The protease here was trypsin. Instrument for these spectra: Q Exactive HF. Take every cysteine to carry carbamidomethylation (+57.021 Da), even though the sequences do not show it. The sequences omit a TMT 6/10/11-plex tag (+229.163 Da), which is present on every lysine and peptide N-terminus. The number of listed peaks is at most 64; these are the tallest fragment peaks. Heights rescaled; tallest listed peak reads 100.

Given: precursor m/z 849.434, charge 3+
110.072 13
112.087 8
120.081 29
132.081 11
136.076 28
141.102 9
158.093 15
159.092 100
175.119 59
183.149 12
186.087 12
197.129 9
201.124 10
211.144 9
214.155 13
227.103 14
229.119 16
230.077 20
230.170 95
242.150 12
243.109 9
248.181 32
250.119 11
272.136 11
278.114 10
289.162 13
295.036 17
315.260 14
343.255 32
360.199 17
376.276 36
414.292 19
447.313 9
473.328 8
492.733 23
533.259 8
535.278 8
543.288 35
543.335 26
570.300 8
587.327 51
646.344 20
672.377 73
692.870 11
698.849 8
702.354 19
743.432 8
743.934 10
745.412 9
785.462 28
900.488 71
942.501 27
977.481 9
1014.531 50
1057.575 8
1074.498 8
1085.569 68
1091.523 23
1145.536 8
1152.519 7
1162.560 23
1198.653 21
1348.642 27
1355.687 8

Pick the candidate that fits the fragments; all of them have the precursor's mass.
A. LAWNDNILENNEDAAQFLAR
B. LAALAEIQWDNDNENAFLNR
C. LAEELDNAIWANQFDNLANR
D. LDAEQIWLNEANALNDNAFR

Choice C (LAEELDNAIWANQFDNLANR).

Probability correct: 99%
Peak labels: y1 175.119 | y2 289.162 | y3 360.199 | y5 587.327 | y6 702.354 | y8 977.481 | y9 1091.523 | y10 1162.560 | y11 1348.642 | b1 343.255 | b2 414.292 | b3 543.335 | b4 672.377 | b5 785.462 | b6 900.488 | b7 1014.531 | b8 1085.569 | b9 1198.653 | y1-17 158.093 | y2-17 272.136 | y5-17 570.300 | y9-17 1074.498 | y10-17 1145.536 | a1 315.260 | a8 1057.575 | int(NA) 186.087 | int(LD-28) 201.124 | int(LD) 229.119 | int(DN) 230.077 | int(NQ) 243.109 | R-17 immonium 112.087 | F immonium 120.081 | W immonium 159.092 | intact tag 230.170